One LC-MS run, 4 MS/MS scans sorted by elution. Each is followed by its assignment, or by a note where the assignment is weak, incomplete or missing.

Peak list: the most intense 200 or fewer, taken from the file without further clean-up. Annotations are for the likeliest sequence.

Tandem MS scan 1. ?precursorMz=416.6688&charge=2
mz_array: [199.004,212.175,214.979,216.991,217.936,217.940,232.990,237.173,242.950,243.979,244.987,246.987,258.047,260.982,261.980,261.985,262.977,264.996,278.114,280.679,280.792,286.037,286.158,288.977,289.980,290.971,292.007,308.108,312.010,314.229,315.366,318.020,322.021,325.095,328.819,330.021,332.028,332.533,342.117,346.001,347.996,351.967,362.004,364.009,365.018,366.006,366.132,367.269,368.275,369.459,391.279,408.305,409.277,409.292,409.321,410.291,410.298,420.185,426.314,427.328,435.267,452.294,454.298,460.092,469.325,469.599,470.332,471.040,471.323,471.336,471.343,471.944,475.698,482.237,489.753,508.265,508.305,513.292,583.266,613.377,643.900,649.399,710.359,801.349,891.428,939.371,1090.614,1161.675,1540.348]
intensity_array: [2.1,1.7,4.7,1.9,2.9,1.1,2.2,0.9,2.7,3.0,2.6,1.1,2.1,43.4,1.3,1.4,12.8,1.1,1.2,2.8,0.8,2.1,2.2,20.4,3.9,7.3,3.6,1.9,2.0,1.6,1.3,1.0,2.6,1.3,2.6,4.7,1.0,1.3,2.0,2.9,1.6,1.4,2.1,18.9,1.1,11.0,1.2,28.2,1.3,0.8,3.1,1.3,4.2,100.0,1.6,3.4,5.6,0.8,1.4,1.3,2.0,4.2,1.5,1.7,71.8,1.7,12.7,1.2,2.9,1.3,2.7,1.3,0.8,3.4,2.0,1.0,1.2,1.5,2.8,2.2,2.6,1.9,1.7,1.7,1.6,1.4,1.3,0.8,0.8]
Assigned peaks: -
Rank 1: not identified

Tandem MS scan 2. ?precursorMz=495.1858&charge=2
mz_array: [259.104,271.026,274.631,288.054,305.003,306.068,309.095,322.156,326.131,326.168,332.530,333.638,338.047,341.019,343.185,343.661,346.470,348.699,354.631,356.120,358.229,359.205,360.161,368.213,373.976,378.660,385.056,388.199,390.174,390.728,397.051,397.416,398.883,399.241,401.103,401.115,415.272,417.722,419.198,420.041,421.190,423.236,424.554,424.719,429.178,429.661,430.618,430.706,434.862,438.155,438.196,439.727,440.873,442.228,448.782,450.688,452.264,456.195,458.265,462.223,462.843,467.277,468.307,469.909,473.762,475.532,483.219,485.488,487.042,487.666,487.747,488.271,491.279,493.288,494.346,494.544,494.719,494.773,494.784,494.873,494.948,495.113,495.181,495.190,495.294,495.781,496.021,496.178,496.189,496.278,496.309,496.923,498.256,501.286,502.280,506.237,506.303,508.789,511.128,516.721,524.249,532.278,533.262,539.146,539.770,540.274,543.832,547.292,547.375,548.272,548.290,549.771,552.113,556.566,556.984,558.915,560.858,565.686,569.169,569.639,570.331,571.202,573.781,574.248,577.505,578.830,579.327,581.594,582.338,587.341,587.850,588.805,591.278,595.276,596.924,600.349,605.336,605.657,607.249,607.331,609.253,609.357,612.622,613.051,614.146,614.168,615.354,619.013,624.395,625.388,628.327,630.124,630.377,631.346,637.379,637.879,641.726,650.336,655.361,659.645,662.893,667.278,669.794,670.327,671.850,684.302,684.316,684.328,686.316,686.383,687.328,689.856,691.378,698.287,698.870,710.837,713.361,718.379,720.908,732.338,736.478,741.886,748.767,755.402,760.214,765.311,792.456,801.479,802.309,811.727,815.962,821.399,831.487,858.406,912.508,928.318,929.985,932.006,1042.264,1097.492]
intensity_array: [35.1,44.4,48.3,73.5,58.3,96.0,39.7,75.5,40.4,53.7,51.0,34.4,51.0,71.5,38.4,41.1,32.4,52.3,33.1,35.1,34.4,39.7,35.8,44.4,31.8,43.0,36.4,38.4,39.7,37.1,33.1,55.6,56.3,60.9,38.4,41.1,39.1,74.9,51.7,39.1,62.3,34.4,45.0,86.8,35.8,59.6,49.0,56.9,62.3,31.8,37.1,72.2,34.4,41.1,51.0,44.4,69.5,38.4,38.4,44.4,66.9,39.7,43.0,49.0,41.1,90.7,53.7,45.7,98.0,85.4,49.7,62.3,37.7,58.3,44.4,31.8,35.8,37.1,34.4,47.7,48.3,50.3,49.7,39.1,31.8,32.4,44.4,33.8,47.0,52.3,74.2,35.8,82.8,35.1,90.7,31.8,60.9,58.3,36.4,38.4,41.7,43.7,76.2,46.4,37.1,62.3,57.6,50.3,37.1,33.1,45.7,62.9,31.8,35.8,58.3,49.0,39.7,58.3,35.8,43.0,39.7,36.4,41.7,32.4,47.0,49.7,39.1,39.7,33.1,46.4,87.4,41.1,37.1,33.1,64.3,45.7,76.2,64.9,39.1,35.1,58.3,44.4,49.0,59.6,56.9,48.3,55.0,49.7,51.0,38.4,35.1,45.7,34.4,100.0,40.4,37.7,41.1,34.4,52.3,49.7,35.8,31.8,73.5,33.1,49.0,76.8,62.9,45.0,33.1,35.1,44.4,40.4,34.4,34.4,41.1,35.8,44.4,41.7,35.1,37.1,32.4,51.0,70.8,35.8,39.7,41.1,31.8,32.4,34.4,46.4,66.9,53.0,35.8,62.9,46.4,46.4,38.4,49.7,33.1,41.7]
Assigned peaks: 684.302 y_9 | 609.253 y_8-H2O
Rank 1: SDCGGGPGPDGA (confidence 50%)

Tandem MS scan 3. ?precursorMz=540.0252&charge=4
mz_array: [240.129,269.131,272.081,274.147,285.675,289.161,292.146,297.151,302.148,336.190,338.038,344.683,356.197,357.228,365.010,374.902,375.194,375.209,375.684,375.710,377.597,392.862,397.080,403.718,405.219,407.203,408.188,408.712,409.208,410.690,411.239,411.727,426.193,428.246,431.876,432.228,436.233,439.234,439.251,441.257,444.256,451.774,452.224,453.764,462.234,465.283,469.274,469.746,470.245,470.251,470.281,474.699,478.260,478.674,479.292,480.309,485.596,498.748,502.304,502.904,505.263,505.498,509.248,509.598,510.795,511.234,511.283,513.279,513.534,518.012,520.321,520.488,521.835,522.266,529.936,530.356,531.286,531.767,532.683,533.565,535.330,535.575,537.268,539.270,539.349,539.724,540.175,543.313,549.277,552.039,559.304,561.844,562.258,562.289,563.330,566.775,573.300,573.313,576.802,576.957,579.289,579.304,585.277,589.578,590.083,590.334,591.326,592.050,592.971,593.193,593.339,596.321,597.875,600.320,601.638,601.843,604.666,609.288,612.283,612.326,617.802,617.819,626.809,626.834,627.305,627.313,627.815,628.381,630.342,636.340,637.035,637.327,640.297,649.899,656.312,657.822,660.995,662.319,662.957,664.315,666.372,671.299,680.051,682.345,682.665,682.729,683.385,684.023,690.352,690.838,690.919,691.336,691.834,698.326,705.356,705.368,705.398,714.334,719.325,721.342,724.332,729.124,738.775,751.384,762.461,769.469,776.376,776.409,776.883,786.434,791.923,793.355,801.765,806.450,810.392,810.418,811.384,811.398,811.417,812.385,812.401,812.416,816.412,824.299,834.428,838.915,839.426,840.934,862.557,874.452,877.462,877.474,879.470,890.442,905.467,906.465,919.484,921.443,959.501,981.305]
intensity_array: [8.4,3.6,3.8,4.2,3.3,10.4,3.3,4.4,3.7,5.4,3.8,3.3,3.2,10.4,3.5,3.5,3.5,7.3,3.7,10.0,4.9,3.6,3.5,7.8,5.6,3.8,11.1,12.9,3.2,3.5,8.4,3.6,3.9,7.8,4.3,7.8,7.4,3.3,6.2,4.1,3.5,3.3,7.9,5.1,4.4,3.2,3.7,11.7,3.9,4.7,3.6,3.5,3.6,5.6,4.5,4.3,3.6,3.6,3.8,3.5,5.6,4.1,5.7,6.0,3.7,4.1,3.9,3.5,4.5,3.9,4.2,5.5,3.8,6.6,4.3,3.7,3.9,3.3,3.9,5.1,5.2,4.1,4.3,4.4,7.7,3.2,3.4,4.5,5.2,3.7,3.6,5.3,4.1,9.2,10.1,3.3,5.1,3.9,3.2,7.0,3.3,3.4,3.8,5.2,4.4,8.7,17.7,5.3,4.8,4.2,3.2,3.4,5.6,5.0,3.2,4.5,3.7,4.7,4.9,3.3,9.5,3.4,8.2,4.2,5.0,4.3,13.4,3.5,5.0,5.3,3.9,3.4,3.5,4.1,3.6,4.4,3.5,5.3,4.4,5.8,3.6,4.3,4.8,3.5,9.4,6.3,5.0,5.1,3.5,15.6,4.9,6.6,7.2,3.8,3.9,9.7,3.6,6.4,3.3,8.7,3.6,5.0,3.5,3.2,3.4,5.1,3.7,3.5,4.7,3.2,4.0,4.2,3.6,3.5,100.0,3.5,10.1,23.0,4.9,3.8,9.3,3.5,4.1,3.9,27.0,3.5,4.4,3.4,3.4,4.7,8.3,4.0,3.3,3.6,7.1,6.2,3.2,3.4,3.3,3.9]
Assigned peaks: -
Rank 1: no reliable match

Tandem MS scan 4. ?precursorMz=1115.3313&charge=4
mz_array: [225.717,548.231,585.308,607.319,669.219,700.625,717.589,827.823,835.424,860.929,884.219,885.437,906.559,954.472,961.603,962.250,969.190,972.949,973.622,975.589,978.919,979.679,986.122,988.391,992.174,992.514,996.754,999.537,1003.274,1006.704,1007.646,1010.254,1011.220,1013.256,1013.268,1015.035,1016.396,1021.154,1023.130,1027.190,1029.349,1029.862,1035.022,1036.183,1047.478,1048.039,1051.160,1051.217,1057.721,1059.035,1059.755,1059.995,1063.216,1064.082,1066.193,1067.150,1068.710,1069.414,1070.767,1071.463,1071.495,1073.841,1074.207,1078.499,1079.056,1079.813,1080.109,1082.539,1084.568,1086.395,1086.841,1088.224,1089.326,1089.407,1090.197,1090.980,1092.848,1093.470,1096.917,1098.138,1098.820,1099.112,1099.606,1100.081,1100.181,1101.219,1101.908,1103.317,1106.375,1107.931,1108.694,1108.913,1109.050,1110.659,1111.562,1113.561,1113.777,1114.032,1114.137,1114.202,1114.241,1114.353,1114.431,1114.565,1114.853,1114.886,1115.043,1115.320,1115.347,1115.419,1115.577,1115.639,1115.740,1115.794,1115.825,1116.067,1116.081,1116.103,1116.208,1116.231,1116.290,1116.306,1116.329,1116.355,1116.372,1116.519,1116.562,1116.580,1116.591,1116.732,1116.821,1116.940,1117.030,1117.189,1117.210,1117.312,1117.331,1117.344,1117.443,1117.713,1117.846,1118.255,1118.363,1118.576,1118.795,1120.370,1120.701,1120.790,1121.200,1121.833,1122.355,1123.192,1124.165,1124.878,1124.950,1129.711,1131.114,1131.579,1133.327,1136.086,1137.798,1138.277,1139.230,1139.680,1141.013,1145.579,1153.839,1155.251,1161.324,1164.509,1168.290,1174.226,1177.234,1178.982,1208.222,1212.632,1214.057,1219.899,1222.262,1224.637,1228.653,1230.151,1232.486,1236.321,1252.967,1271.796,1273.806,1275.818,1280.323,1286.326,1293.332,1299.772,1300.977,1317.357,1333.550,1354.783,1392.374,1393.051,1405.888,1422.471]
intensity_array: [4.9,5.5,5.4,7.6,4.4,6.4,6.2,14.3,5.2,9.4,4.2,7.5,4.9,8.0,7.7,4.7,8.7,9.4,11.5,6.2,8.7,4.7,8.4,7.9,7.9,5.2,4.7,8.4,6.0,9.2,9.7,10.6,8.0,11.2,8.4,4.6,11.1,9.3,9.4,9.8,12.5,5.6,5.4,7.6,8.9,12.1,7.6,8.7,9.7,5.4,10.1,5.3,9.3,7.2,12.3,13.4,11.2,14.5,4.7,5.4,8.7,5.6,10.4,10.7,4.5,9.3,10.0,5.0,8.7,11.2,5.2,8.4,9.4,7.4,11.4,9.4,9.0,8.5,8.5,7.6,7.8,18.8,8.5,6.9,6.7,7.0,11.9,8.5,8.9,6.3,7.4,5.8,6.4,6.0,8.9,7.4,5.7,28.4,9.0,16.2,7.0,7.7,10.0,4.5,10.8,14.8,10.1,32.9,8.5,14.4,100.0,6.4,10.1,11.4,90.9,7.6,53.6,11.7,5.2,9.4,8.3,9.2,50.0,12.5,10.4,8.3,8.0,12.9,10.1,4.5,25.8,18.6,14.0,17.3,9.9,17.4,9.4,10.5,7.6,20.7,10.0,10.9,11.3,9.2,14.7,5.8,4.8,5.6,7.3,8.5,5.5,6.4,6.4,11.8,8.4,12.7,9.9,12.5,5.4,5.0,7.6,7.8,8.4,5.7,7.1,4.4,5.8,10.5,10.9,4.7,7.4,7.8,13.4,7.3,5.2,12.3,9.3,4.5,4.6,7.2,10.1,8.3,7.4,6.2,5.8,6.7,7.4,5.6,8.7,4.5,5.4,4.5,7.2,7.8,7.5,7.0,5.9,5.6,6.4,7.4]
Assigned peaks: -
Rank 1: no peptide assigned

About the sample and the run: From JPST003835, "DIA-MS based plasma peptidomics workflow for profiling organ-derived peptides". The origin of the sample is Mus musculus. Recorded for this sample: material: cerebellum; extract: endogenous peptide extract. The peptides were measured without protease digestion. What were the spectra measured on? timsTOF HT.